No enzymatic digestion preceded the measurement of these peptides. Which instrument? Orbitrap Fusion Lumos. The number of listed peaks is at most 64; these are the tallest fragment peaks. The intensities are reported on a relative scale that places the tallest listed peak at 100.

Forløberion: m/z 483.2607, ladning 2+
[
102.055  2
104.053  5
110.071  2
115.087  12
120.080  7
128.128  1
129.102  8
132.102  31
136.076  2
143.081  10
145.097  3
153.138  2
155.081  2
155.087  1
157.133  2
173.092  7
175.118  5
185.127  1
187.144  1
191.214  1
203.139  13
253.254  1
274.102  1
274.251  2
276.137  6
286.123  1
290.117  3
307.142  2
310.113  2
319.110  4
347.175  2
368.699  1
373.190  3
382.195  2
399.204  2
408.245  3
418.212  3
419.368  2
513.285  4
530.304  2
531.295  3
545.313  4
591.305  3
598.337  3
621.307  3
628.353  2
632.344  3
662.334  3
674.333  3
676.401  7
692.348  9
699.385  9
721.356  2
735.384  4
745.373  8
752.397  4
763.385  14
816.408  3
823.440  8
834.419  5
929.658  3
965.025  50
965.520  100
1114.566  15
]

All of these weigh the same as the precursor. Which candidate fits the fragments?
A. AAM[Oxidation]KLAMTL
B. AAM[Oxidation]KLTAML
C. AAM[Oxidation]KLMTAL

Result: C, AAM[Oxidation]KLMTAL. Matched b and y ions: 8 for A, 9 for B and 12 for C.

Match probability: 0.99
Assignments:
y1: 132.102
y2: 203.139
y6: 676.401
y7: 823.440
b2: 143.081
b3: 290.117
b4: 418.212
b5: 531.295
b6: 662.334
b7: 763.385
b7 2+: 382.195
b8: 834.419
y2-H2O: 185.127
y5-H2O: 530.304
b5-H2O: 513.285
b6-CH4SO: 598.337
b7-CH4SO: 699.385
b7-H2O: 745.373
b7-H2O 2+: 373.190
b8-H2O: 816.408
a2: 115.087
a7: 735.384
precursor: 965.520
AM[Oxidation]K internal: 347.175
Imm-M: 104.053